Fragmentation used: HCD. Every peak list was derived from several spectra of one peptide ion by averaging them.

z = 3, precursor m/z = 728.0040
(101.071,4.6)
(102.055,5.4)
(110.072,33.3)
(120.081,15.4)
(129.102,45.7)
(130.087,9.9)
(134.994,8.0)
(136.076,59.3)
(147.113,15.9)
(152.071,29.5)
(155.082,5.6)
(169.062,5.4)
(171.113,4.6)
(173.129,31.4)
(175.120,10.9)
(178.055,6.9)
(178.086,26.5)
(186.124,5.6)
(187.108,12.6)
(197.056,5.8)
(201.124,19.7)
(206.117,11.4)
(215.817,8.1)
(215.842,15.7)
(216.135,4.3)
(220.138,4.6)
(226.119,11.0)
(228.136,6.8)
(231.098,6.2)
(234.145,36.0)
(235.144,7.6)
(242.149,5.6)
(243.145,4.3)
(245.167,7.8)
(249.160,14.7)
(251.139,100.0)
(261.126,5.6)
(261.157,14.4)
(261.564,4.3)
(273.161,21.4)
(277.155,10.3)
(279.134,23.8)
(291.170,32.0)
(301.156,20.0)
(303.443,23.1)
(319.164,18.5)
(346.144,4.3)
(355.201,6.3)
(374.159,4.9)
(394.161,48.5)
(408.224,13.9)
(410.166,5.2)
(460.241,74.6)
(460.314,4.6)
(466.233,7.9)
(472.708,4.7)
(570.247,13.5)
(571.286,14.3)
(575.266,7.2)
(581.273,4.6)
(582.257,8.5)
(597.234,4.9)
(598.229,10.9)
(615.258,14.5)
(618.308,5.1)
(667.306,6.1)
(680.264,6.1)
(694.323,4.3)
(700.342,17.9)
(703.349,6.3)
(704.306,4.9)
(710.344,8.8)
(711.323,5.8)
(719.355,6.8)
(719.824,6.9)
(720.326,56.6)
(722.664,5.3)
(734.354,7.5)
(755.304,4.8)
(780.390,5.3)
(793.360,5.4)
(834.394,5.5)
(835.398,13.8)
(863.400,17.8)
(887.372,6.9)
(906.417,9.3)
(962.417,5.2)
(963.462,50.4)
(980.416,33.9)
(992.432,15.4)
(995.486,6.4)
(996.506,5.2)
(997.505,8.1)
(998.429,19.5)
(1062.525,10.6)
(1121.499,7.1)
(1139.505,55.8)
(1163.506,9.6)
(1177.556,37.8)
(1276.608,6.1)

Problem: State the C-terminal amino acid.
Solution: Lysine, i.e. K.

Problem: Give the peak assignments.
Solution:
147.113	y1 +K
261.157	y2 +N
408.224	y3 +F
571.286	y4 +Y
734.354	y5 +Y
835.398	y6 +T
963.462	y8 +GA
1062.525	y9 +V
1177.556	y10 +D
129.102	y1-H2O
130.087	y1-NH3
243.145	y2-H2O
228.136	VGA internal
102.055	imm. E
120.081	imm. F
136.076	imm. Y

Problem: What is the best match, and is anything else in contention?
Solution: GDEDLVNYVDVGATYYFNK
How sure: 99%

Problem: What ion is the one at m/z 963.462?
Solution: m/z 963.462 represents y8, namely the last 8 residues (GATYYFNK), charge 1+.

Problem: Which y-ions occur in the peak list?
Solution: y1, y2, y3, y4, y5, y6, y8, y9 and y10.